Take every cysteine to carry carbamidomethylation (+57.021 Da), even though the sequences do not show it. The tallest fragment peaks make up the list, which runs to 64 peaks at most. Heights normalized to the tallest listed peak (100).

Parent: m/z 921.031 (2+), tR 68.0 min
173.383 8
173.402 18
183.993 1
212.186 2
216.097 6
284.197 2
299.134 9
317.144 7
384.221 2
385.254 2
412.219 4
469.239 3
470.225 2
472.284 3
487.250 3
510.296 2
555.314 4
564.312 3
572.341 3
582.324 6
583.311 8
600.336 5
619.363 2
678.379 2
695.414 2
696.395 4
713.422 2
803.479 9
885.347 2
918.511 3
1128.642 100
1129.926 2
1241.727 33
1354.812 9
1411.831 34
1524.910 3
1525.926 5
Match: TNTIGIIPIDAIFSPIR (prob. 99%)
Mods: none
Molecular formula: C85H141N21O24
Theoretical neutral mass: 1840.0458 Da
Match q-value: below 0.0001
Protein's organism: Ferrimicrobium acidiphilum
Order taken from the database: T1-N2, P8-I9, A11-I12, P15-R17
Matched peaks:
385.254 → y3
472.284 → y4
619.363 → y5
803.479 → y7
918.511 → y8
1128.642 → y10
1241.727 → y11
1354.812 → y12
1411.831 → y13
1524.910 → y14
216.097 → b2
317.144 → b3
487.250 → b5
600.336 → b6
713.422 → b7
299.134 → b3-H2O
412.219 → b4-H2O
469.239 → b5-H2O
470.225 → b5-NH3
582.324 → b6-H2O
583.311 → b6-NH3
695.414 → b7-H2O
696.395 → b7-NH3
572.341 → a6
284.197 → int IGI
510.296 → int PIDAI
1525.926 → y14 M+1

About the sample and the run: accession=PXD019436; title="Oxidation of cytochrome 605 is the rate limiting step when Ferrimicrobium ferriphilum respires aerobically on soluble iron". Sample source (organism): Ferrimicrobium acidiphilum DSM 19497. Recorded for this sample: run type: fraction series; strain: DSM 19497; material: cells; fraction: basic reverse phase fraction 01. The proteins had been digested by trypsin. MS2 spectra: HCD, acquired on Orbitrap Fusion.